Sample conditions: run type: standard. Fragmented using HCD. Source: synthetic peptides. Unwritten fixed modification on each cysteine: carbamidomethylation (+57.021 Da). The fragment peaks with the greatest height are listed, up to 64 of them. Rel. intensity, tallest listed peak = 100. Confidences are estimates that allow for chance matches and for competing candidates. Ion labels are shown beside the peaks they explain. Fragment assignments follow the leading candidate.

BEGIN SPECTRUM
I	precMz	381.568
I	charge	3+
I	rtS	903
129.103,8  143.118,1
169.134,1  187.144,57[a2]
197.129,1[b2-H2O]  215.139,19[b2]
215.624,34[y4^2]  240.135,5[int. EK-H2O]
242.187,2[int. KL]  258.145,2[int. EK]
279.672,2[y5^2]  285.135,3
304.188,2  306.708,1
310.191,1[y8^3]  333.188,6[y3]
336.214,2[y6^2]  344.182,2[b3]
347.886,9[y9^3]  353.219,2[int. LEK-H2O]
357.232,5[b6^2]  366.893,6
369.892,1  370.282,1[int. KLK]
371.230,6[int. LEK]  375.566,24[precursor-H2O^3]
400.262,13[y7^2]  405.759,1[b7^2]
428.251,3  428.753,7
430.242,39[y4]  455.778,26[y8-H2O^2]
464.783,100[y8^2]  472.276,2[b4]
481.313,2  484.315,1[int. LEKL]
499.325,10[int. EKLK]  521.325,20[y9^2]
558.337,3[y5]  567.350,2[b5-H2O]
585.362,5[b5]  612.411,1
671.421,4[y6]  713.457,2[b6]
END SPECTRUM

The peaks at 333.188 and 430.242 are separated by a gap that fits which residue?
It works out to 97.054, which fits proline (P) (residue mass 97.053).

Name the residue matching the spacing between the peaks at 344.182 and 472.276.
The spacing of 128.094 matches lysine (K), whose residue mass is 128.095.

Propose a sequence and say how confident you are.
* TLEKLKPGTR (confident, 99%)